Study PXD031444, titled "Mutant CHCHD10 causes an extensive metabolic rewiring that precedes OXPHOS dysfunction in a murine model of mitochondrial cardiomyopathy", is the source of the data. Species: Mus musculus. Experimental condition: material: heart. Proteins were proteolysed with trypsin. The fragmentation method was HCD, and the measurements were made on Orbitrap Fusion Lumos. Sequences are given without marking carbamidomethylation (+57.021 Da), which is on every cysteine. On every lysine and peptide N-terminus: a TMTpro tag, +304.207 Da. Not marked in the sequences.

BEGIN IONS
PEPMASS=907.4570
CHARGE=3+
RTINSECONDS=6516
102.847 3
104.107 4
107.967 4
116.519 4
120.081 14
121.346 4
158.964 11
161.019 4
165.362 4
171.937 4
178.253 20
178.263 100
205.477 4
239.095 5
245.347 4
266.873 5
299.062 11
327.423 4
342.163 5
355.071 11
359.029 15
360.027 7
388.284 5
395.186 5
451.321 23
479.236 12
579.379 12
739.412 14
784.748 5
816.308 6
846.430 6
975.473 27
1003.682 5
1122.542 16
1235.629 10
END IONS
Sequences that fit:
- YYGGTEFIDELEM(ox)LCQK, probability 0.90
Elemental formula: C109[13C]14H188N22[15N]4O38S2; Precursor mass error: +4.5 ppm; Intensity explained: 31%; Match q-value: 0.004; Protein match: Serine hydroxymethyltransferase, cytosolic (Shmt1, P50431); Residues: 76-92; Species: Mus musculus
Labelled peaks:
| m/z | ion |
|---|---|
| 975.473 | b6 |
| 451.321 | y1 |
| 1122.542 | b7 |
| 120.081 | Imm-F |
| 739.412 | y3 |
| 579.379 | y2 |
| 1235.629 | b8 |
| 846.430 | b5 |